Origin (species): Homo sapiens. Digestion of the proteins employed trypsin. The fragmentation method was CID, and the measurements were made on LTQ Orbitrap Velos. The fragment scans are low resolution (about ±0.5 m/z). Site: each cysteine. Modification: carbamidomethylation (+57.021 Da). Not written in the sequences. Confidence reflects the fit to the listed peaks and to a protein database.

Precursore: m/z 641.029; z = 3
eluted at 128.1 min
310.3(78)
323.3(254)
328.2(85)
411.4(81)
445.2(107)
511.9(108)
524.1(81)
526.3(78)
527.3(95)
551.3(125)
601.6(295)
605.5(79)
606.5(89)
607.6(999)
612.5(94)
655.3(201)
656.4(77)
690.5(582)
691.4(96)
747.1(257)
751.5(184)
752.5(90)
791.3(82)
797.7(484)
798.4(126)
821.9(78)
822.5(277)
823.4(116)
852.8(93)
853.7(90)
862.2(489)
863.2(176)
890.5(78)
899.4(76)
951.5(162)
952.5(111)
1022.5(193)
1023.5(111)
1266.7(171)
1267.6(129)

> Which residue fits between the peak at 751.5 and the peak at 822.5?
Observed difference: 71.0. Matching residue: alanine (A). Residue mass: 71.0.

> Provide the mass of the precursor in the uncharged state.
From (m/z − 1.00728) × 3 we get 1920.065 Da.

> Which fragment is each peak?
328.2	b3 or b6^2
511.9	y9^2
551.3	y4
605.5	y5-NH3
607.6	y16^3
655.3	b6
656.4	b6 M+1
690.5	y12^2
747.1	y13^2
751.5	y6
797.7	y14^2
822.5	y7
823.4	y7 M+1
862.2	y15^2
899.4	b8
951.5	y8
1022.5	y9
1023.5	y9 M+1
1266.7	y11
1267.6	y11 M+1

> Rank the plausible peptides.
- TPETLLPFAEAEAFLK[Label:13C(6)15N(2)]K[Label:13C(6)15N(2)], secure, 99%

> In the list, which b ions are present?
b6 and b8.

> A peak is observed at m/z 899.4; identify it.
The ion observed at m/z 899.4 is b8. It represents the first 8 residues (TPETLLPF), charge 1+.

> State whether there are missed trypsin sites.
None.